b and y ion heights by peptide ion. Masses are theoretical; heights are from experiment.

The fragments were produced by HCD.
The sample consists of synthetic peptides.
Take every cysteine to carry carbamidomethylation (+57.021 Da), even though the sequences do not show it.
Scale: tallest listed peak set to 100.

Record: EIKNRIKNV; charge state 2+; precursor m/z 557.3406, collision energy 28
232.129 46 y(2)
243.134 9 b(2)
360.224 24 y(3)
436.277 95 y(7)²⁺
441.780 24 b(7)²⁺
492.819 83 y(8)²⁺
498.801 100 b(8)²⁺
629.409 15 y(5)
743.452 56 y(6)
754.457 22 b(6)
871.547 63 y(7)
882.552 46 b(7)

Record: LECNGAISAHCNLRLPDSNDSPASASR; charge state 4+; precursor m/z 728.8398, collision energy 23
175.119 5 y(1)
243.134 77 b(2)
262.151 1 y(2)
294.659 27 y(6)²⁺
333.188 1 y(3)
338.175 5 y(7)²⁺
403.165 12 b(3)
420.220 6 y(4)
491.257 6 y(5)
517.208 3 b(4)
527.243 1 b(10)²⁺
574.229 1 b(5)
588.310 31 y(6)
602.265 1 y(12)²⁺
641.305 1 b(17)³⁺
645.266 2 b(6)
666.313 6 y(18)³⁺
675.342 10 y(7)
708.330 1 b(19)³⁺
719.003 13 y(20)³⁺
736.858 2 y(14)²⁺
746.672 5 b(20)³⁺
756.698 12 y(21)³⁺
758.350 1 b(7)
775.683 6 b(21)³⁺
780.377 8 y(22)³⁺
790.369 2 y(8)
793.400 2 y(15)²⁺
799.384 20 y(23)³⁺
837.398 29 y(24)³⁺
850.422 3 y(16)²⁺
890.742 100 y(25)³⁺
916.419 1 b(9)
930.437 4 y(17)²⁺
933.756 19 y(26)³⁺
991.444 3 y(10)
998.966 5 y(18)²⁺
1034.485 2 y(19)²⁺
1078.001 6 y(20)²⁺
1119.505 3 b(20)²⁺
1134.543 2 y(21)²⁺
1163.021 4 b(21)²⁺

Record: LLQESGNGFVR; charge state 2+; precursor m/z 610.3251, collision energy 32
175.119 23 y(1)
227.175 29 b(2)
274.187 11 y(2)
296.664 1 y(5)²⁺
355.234 14 b(3)
368.690 4 y(7)²⁺
421.256 6 y(3)
478.277 21 y(4)
484.277 4 b(4)
497.241 8 y(9)²⁺
553.783 4 y(10)²⁺
571.309 1 b(5)
592.320 10 y(5)
649.342 37 y(6)
736.374 83 y(7)
742.373 2 b(7)
865.416 100 y(8)
993.475 78 y(9)
1106.559 7 y(10)

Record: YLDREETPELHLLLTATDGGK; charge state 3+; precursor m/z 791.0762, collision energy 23
147.113 9 y(1)
261.156 39 y(3)
376.183 5 y(4)
477.230 10 y(5)
548.267 14 y(6)
563.317 33 y(11)²⁺
619.859 35 y(12)²⁺
623.801 12 b(10)²⁺
649.315 32 y(7)
677.325 6 b(5)
692.331 100 b(11)²⁺
732.906 8 y(14)²⁺
748.873 90 b(12)²⁺
762.399 46 y(8)
783.430 14 y(15)²⁺
805.415 57 b(13)²⁺
861.957 35 b(14)²⁺
875.483 72 y(9)
912.473 8 y(17)²⁺
912.481 8 b(15)²⁺
988.567 43 y(10)
1048.037 7 y(19)²⁺
1056.036 27 b(18)²⁺
1113.058 11 b(20)²⁺
1133.511 22 b(9)
1246.595 41 b(10)

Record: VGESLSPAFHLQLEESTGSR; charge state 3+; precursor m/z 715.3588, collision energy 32
157.097 30 b(2)
175.119 9 y(1)
286.140 13 b(3)
319.172 4 y(3)
373.172 7 b(4)
420.220 6 y(4)
507.252 16 y(5)
628.815 27 y(11)²⁺
636.295 12 y(6)
702.349 23 y(12)²⁺
737.868 9 y(13)²⁺
765.337 18 y(7)
786.394 100 y(14)²⁺
829.910 74 y(15)²⁺
878.421 24 y(8)
886.452 18 y(16)²⁺
929.968 30 y(17)²⁺
985.479 4 b(19)²⁺
994.490 7 y(18)²⁺
1006.480 35 y(9)
1023.000 23 y(19)²⁺
1119.564 32 y(10)
1256.623 22 y(11)
1403.691 7 y(12)
1474.729 4 y(13)
1571.781 8 y(14)

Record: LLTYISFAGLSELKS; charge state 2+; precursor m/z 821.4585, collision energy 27
227.175 31 b(2)
234.145 11 y(2)
328.223 31 b(3)
491.286 11 b(4)
563.304 11 y(5)
733.409 27 y(7)
804.446 26 y(8)
951.515 27 y(9)
1038.547 100 y(10)
1151.631 45 y(11)
1314.694 26 y(12)
1415.742 40 y(13)

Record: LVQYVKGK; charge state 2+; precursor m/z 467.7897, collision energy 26
147.113 1 y(1)
204.134 8 y(2)
213.160 45 b(2)
332.229 14 y(3)
341.218 15 b(3)
361.713 26 y(6)²⁺
411.248 23 y(7)²⁺
431.298 14 y(4)
504.282 3 b(4)
594.361 45 y(5)
603.350 2 b(5)
722.420 100 y(6)
788.466 1 b(7)
821.488 13 y(7)

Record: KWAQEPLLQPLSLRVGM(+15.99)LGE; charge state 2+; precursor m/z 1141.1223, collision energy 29
148.060 1 y(1)
315.182 15 b(2)
386.219 15 b(3)
465.201 2 y(4)
514.277 14 b(4)
596.330 1 b(10)²⁺
621.291 4 y(6)
643.320 96 b(5)
740.373 4 b(6)
777.392 11 y(7)
819.966 13 y(15)²⁺
830.980 4 b(14)²⁺
853.457 19 b(7)
880.515 6 b(15)²⁺
884.487 2 y(16)²⁺
890.476 7 y(8)
909.025 3 b(16)²⁺
948.517 6 y(17)²⁺
966.541 47 b(8)
977.508 15 y(9)
982.543 8 b(17)²⁺
984.035 5 y(18)²⁺
1039.085 11 b(18)²⁺
1067.596 10 b(19)²⁺
1077.075 17 y(19)²⁺
1090.593 2 y(10)
1094.599 63 b(9)
1187.645 100 y(11)
1304.736 6 b(11)
1315.704 29 y(12)
1428.788 8 y(13)
1638.925 6 y(15)

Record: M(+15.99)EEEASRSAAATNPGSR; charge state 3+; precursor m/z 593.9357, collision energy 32
175.119 4 y(1)
208.616 8 y(4)²⁺
262.151 1 y(2)
265.638 2 y(5)²⁺
277.085 21 b(2)
316.162 1 y(6)²⁺
319.172 3 y(3)
406.128 14 b(3)
416.225 42 y(4)
425.174 2 b(7)²⁺
468.690 5 b(8)²⁺
504.209 5 b(9)²⁺
530.268 17 y(5)
535.170 3 b(4)
539.727 7 b(10)²⁺
544.284 5 y(11)²⁺
575.246 1 b(11)²⁺
587.800 18 y(12)²⁺
623.318 37 y(13)²⁺
625.770 1 b(12)²⁺
631.316 18 y(6)
682.791 1 b(13)²⁺
687.840 67 y(14)²⁺
702.353 15 y(7)
752.361 100 y(15)²⁺
773.390 12 y(8)
816.882 33 y(16)²⁺
844.427 2 y(9)
931.459 4 y(10)
1007.410 2 b(9)
1078.447 2 b(10)
1149.484 2 b(11)